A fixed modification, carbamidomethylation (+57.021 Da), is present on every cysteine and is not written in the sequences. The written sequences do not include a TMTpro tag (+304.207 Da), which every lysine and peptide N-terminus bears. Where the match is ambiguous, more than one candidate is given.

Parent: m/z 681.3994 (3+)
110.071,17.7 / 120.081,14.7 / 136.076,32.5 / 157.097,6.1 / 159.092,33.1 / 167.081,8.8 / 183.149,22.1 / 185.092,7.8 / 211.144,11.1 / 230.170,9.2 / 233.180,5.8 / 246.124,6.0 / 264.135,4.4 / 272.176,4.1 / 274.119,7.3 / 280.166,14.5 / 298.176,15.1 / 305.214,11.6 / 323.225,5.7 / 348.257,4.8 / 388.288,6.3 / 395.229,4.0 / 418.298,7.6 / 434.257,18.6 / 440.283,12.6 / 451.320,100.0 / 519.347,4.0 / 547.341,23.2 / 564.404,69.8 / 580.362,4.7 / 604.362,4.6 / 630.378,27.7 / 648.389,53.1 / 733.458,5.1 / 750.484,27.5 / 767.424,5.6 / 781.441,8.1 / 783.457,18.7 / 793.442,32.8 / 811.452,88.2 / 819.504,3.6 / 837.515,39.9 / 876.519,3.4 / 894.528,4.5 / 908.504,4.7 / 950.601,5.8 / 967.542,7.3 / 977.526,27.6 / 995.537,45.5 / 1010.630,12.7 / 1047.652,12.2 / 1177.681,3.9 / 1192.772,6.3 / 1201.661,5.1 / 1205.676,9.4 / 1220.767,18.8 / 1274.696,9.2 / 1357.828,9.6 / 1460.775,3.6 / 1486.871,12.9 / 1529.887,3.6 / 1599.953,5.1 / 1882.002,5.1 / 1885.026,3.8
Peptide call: EITYPSPLSWIK
Est. probability: 0.99
Alternatives: none close
Modified residues: only the fixed ones | Elemental formula: C85[13C]14H154N16[15N]4O25 | Mass error: +0.9 ppm | Explained intensity: 80% | Bond coverage: 11 of 11 | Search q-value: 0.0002 | Order not shown by the fragments: none
Peak annotations:
y1	451.320
y2	564.404
y3	750.484
y4	837.515
y5	950.601
y6	1047.652
b1	434.257
b2	547.341
b3	648.389
b4	811.452
b5	908.504
b6	995.537
b8	1205.676
y3-NH3	733.458
y4-H2O	819.504
b3-H2O	630.378
b4-H2O	793.442
b6-H2O	977.526
b9-H2O	1274.696
b10-H2O	1460.775
a2	519.347
a4	783.457
a6	967.542
a8	1177.681
internal PS-CO	157.097
internal PS-H2O	167.081
internal PL-CO	183.149
internal PS	185.092
internal PL	211.144
internal SW-CO	246.124
internal SW	274.119
internal SPL-H2O	280.166
internal SPL	298.176
internal PSPL	395.229
imm Y	136.076
imm W	159.092
cleaved tag	305.214

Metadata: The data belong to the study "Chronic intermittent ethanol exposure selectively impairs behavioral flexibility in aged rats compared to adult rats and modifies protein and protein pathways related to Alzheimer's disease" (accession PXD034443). Sample from Rattus norvegicus. Sample details: material: hippocampus; time: aged (70 weeks old at start); tmt mix: ethanol gavage and water gavage rats; fraction: 16. Digestion protease: trypsin. What were the spectra measured on? Q Exactive HF.